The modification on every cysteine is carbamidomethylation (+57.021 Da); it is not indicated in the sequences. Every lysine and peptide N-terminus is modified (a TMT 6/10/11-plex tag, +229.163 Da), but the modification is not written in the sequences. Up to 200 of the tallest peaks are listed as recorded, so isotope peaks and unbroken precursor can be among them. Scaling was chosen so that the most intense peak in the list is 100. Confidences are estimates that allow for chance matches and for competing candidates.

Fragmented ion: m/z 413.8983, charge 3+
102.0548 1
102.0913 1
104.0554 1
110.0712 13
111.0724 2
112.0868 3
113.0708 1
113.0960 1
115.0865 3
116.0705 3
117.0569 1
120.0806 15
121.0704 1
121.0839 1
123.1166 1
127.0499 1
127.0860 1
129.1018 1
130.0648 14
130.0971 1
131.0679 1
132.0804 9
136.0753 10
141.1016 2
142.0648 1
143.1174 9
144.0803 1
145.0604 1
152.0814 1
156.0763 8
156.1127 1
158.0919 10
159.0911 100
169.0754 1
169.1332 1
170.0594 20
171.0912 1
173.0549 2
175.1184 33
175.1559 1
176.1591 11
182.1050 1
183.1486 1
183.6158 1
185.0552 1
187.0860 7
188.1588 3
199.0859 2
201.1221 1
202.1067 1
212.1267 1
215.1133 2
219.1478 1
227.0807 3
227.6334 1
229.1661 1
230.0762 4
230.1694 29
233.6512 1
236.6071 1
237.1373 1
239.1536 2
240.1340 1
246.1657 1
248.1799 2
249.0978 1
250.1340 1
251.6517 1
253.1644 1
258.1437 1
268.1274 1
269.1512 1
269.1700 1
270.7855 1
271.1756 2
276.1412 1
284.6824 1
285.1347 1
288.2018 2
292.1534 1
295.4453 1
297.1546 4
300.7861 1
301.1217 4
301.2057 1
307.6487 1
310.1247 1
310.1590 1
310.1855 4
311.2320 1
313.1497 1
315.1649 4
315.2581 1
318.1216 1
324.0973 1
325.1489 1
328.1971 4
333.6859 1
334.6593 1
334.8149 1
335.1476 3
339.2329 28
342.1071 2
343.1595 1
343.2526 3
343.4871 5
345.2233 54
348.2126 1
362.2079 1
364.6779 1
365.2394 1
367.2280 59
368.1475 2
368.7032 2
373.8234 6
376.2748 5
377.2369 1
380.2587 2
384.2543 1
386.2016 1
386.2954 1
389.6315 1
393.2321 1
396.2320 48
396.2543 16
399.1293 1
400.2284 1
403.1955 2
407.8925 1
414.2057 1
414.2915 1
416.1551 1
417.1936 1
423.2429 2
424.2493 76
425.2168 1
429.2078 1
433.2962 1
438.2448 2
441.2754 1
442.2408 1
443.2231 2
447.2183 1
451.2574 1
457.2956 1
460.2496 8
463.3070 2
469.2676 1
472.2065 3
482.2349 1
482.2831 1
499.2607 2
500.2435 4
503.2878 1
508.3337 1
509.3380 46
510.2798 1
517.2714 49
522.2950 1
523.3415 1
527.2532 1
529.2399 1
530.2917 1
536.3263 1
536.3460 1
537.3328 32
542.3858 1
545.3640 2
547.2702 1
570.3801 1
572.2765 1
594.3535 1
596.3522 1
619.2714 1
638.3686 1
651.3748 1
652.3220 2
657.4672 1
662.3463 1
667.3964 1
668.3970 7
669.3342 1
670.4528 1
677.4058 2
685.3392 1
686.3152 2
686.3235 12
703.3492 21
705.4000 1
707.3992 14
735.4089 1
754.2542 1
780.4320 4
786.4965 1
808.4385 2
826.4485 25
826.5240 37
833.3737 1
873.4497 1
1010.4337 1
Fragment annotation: 175.1184 is y1 +R, 288.2018 is y2 +L, 345.2233 is y3 +G, 460.2496 is y4 +D, 517.2714 is y5 +G, 703.3492 is y6 +W, 873.4497 is y8 +GL, 367.2280 is b1 +H, 424.2493 is b2 +G, 537.3328 is b3 +L, 269.1700 is b3++, 362.2079 is b4++ +W, 780.4320 is b5 +G, 158.0919 is y1-NH3, 271.1756 is y2-NH3, 328.1971 is y3-NH3, 442.2408 is y4-H2O, 443.2231 is y4-NH3, 499.2607 is y5-H2O, 500.2435 is y5-NH3, 250.1340 is y5-H2O++, 685.3392 is y6-H2O, 686.3235 is y6-NH3, 705.4000 is b4-H2O, 339.2329 is a1, 396.2543 is a2, 509.3380 is a3, 407.8925 is p-H2O+++, 145.0604 is int(GD-CO), 173.0549 is int(GD), 230.0762 is int(GDG), 343.1595 is int(GDGL), 416.1551 is int(WGDG), 110.0712 is immonium H, 112.0868 is immonium R-NH3, 159.0911 is immonium W, 230.1694 is intact tag
Best candidate: HGLWGDGLR
Confidence: 0.99
Modifications: only the fixed ones
Molecular formula: C53[13C]4H87N16[15N]O14
Calculated monoisotopic mass: 1238.6723 Da
Precursor mass error: +0.6 ppm
Matched intensity: 60%
Cleavages seen: 8 of 8
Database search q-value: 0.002
From protein: Hcy-binding domain-containing protein (NEMVEDRAFT_v1g236455, A7RLS1)
Position in protein: 322-330
Species: Nematostella vectensis
Residues the ladder does not order: none

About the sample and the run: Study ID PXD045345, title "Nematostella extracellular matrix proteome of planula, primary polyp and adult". The sample is from Nematostella vectensis. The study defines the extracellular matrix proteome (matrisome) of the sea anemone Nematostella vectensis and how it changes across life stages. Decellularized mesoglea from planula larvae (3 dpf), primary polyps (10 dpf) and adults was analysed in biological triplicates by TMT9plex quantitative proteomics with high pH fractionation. The sample: material: decellularized mesoglea (extracellular matrix). Protease: trypsin. Spectrometer: Q Exactive.